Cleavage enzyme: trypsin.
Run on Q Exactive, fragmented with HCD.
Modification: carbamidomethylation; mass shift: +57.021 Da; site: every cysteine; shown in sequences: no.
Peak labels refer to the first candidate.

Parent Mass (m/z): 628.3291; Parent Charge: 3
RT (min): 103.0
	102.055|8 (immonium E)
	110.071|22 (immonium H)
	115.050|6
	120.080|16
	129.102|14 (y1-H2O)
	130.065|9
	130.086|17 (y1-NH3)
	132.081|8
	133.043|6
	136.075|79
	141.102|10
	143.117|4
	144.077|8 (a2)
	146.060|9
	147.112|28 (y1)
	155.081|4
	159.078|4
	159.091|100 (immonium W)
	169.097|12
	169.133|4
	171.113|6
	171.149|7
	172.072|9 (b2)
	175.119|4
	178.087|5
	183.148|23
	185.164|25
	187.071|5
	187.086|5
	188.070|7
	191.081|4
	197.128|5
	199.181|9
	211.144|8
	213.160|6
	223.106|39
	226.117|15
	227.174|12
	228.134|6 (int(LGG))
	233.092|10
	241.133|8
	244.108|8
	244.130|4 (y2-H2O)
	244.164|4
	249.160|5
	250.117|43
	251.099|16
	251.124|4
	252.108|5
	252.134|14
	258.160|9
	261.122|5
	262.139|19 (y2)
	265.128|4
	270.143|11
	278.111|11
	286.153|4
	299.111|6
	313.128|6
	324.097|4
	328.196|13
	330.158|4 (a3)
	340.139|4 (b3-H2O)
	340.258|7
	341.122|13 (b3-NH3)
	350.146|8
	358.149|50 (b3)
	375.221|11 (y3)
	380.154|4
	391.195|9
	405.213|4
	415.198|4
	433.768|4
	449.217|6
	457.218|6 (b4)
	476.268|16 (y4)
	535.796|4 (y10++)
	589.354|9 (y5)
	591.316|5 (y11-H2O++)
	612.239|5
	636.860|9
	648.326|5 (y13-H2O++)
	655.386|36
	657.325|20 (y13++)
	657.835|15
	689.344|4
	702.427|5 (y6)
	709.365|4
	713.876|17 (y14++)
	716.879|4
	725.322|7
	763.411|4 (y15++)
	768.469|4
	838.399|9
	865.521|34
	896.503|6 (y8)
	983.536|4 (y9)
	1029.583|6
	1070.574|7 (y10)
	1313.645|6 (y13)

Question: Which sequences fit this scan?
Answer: NGWVLGGESSGHILTLDK
P(correct): 99%

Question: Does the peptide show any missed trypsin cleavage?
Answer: No.

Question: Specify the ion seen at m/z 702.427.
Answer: m/z 702.427 = y6; the last 6 residues (ILTLDK), charge 1+.

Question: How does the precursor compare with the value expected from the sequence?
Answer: Error +3.7 ppm vs. calculated m/z 628.3268.

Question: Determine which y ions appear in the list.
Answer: y1, y2, y3, y4, y5, y6, y8, y9, y10, y13, y14 and y15.